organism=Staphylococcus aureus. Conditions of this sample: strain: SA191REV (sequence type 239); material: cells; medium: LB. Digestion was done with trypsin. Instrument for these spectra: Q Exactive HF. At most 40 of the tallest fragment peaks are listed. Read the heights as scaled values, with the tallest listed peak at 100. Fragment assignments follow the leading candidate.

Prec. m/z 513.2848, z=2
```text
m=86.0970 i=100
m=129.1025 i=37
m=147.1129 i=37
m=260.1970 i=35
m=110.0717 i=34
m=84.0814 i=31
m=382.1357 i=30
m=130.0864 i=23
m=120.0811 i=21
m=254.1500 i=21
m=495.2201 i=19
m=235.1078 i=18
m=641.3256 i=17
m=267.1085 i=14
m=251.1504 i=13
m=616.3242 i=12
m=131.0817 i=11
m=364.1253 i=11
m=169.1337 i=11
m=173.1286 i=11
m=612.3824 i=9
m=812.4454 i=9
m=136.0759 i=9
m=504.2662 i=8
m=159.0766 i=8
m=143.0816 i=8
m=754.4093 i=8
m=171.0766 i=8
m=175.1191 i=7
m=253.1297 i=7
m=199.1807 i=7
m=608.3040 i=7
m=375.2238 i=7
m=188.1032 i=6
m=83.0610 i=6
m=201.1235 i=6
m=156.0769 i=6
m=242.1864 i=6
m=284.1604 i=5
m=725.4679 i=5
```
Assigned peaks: {"y1 +K": 147.1129, "y2 +L": 260.1970, "y3 +D": 375.2238, "y4 +E": 504.2662, "y5 +H": 641.3256, "y6 +L": 754.4093, "b2 +AS": 159.0766, "y1-H2O": 129.1025, "y1-NH3": 130.0864, "y2-H2O": 242.1864, "b3-H2O": 254.1500, "a2": 131.0817, "SL-CO internal": 173.1286, "SL internal": 201.1235, "LH internal": 251.1504, "HE internal": 267.1085, "HED-H2O internal": 364.1253, "HED internal": 382.1357, "LHED internal": 495.2201, "immonium K-NH3": 84.0814, "immonium L/I": 86.0970, "immonium H": 110.0717}
ID: ASLLHEDLK 0.99
Modifications: none | Elemental formula: C45H76N12O15 | Calculated monoisotopic mass: 1024.5553 Da | Precursor mass error: -0.3 ppm | Matched intensity: 75% | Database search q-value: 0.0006 | Protein's organism: Staphylococcus aureus | Residues the ladder does not order: A1-S2